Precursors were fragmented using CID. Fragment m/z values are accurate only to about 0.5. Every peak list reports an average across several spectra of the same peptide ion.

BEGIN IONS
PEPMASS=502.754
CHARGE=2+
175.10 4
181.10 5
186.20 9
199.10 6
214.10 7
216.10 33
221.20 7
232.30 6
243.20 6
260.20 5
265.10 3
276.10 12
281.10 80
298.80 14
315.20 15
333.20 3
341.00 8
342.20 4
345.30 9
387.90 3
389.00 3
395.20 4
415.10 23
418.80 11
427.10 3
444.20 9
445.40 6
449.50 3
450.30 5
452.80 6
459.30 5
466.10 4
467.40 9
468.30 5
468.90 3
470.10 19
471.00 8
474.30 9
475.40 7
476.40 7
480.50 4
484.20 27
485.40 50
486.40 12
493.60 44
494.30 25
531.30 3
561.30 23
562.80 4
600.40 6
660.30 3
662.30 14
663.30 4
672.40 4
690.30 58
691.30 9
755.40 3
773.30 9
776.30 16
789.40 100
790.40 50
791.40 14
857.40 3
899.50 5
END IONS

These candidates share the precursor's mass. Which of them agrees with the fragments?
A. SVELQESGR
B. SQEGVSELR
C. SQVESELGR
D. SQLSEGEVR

Option C: SQVESELGR.

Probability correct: 0.99
What each peak is: [(175.10, "y1+"), (199.10, "b2-NH3+"), (214.10, "y2-H2O+"), (216.10, "b2+"), (281.10, "y5++"), (315.20, "b3+"), (345.30, "y3+"), (395.20, "y7++"), (427.10, "b4-NH3+"), (444.20, "b4+"), (459.30, "y8++"), (474.30, "y4+"), (493.60, "precursor-H2O++"), (531.30, "b5+"), (561.30, "y5+"), (660.30, "b6+"), (672.40, "y6-H2O+"), (690.30, "y6+"), (691.30, "y6+ 13C"), (755.40, "b7-H2O+"), (773.30, "b7+"), (789.40, "y7+"), (790.40, "y7+ 13C"), (899.50, "y8-H2O+")]